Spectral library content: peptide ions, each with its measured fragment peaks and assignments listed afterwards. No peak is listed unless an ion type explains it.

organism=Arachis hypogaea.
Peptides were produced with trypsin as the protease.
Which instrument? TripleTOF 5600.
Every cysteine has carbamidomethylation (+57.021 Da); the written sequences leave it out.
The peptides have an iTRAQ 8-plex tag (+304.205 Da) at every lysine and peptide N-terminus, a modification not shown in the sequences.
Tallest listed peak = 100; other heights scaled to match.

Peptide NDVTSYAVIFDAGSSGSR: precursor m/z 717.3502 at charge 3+
175.122	19	y1
302.150	15	y3-NH3
305.213	18	whole tag
406.205	15	y4
419.249	28	b1
534.286	100	b2
550.254	41	y6
621.286	97	y7
633.357	23	b3
736.316	51	y8
803.408	76	b5-H2O
821.418	27	b5
883.380	51	y9
966.478	17	b6-H2O
984.489	24	b6
996.475	21	y10
1055.524	97	b7
1095.540	15	y11
Certainty: 99%